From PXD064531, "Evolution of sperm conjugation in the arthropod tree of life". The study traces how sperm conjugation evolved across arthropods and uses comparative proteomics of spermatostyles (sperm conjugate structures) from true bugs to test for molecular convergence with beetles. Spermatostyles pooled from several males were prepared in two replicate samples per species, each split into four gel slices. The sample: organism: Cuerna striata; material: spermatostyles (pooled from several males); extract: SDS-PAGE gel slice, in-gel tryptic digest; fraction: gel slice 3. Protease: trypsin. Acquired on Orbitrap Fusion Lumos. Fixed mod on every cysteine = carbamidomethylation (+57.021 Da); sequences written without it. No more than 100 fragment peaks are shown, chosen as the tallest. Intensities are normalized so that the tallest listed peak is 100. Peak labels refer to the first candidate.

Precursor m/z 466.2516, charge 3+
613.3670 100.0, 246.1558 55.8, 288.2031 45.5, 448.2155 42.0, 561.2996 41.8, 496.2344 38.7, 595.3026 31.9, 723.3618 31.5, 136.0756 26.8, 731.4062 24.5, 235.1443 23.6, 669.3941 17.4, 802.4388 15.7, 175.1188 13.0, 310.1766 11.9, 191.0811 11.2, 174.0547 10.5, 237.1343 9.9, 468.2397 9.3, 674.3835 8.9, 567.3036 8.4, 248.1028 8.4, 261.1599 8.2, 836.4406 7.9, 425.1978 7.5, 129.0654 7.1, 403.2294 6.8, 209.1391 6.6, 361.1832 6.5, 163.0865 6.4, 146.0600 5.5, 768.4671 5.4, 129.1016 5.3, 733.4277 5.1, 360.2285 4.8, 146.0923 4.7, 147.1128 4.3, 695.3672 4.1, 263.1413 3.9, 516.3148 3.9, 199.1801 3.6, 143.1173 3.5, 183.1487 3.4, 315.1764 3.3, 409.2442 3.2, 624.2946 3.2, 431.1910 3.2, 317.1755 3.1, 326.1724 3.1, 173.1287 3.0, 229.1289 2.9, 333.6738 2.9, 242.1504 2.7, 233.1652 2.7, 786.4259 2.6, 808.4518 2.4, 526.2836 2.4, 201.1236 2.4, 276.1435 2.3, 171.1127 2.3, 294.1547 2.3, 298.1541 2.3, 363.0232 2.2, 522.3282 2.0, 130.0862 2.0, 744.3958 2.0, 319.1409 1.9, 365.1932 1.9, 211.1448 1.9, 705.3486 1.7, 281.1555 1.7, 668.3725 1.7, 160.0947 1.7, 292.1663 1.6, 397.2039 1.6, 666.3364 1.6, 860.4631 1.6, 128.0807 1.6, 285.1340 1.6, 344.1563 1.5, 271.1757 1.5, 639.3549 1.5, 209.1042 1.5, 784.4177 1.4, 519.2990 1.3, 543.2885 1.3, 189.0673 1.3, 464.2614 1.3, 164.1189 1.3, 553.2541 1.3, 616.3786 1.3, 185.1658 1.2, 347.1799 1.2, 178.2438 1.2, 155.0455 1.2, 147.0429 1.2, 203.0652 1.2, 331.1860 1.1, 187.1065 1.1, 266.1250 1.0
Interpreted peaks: 175.1188 is y1 +R, 246.1558 is y2 +A, 361.1832 is y3 +D, 448.2155 is y4 +S, 561.2996 is y5 +I, 281.1555 is y5(2+), 674.3835 is y6 +L, 731.4062 is y7 +G, 802.4388 is y8 +A, 237.1343 is b2 +HV, 294.1547 is b3 +G, 425.1978 is b4 +M, 496.2344 is b5 +A, 595.3026 is b6 +V, 298.1541 is b6(2+), 666.3364 is b7 +A, 333.6738 is b7(2+), 723.3618 is b8 +G, 836.4406 is b9 +L, 229.1289 is y2-NH3, 344.1563 is y3-NH3, 431.1910 is y4-NH3, 543.2885 is y5-H2O, 276.1435 is b3-H2O, 705.3486 is b8-H2O, 209.1391 is a2, 397.2039 is a4, 468.2397 is a5, 567.3036 is a6, 695.3672 is a8, 808.4518 is a9, 129.0654 is int(AG), 143.1173 is int(AV-CO), 171.1127 is int(AV), 173.1287 is int(IS-CO), 189.0673 is int(GM), 201.1236 is int(IS), 203.0652 is int(SD), 242.1504 is int(AVA)
Assignment: HVGMAVAGLISDAR [secure, 99%]
Precursor error: +2.6 ppm
Intensity explained: 51%
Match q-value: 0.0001
Protein match: Proteasome subunit alpha type (g.15259, A0A1B6GTG8)
Precursor neutral mass: 1395.733 Da
Order not shown by the fragments: H1-V2